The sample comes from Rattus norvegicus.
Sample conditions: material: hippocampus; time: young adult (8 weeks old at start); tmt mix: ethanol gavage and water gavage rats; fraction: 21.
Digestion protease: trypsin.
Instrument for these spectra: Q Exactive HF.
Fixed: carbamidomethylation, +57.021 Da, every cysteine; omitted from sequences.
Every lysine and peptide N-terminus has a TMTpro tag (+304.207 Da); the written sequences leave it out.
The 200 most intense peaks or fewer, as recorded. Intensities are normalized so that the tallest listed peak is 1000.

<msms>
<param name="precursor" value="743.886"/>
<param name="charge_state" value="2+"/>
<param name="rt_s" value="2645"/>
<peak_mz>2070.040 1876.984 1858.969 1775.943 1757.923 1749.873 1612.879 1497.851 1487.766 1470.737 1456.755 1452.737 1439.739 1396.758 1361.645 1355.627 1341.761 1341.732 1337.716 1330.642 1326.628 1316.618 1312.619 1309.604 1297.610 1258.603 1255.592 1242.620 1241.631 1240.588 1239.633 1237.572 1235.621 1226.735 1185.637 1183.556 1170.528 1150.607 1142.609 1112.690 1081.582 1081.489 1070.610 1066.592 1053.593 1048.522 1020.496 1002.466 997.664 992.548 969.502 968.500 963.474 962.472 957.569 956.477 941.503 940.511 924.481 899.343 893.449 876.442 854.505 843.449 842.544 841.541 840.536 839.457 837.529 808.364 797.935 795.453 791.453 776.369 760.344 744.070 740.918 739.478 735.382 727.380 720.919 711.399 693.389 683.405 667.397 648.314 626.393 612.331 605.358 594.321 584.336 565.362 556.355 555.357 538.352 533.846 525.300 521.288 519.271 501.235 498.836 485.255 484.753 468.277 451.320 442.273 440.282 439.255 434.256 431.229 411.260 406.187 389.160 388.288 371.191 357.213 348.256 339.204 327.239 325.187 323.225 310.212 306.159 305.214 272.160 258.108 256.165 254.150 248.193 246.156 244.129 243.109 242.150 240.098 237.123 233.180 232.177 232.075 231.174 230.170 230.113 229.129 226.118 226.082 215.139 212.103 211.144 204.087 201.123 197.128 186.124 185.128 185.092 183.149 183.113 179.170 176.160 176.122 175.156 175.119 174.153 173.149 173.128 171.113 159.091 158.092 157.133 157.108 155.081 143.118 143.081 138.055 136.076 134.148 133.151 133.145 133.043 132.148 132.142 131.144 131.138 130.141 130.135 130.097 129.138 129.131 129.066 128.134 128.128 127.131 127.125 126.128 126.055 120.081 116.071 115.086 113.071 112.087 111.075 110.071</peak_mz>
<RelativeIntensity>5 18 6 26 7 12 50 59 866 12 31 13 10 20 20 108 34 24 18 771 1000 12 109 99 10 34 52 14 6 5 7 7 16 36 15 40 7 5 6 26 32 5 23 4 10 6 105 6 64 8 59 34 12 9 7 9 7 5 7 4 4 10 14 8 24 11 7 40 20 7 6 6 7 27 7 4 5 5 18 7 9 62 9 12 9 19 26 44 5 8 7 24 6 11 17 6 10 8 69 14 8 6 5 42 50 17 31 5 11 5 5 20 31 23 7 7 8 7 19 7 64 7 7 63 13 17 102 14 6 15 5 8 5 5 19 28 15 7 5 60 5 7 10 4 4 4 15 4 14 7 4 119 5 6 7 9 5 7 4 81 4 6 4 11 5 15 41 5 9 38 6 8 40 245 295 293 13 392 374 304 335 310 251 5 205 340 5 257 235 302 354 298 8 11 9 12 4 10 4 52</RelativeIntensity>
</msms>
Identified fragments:
  112.087 imm. R-NH3
  126.128 tag reporter
  127.125 tag reporter
  127.131 tag reporter
  128.128 tag reporter
  128.134 tag reporter
  129.131 tag reporter
  129.138 tag reporter
  130.135 tag reporter
  130.141 tag reporter
  131.138 tag reporter
  131.144 tag reporter
  132.142 tag reporter
  132.148 tag reporter
  133.043 imm. C(cam)
  133.145 tag reporter
  133.151 tag reporter
  134.148 tag reporter
  136.076 imm. Y
  157.108 y1-H2O
  158.092 y1-NH3
  175.119 y1
  176.122 y1 isotope
  229.129 y2-NH3
  246.156 y2
  305.214 whole tag
  389.160 y3-NH3
  406.187 y3
  440.282 a1
  468.277 b1
  519.271 y4
  525.300 b2
  584.336 a3
  594.321 b3-H2O
  612.331 b3
  648.314 y5
  683.405 a4
  693.389 b4-H2O
  711.399 b4
  776.369 y6
  839.457 b5
  940.511 a6
  962.472 y8
  968.500 b6
  1002.466 y9-NH3
  1053.593 a7
  1081.582 b7
Top hit: YGSVQEICAR
Match confidence: 90%
PTMs: only the fixed ones
Monoisotopic mass: 1485.7571 Da
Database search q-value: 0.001
Precursor neutral mass: 1485.757 Da
Specificity: one end was not made by the enzyme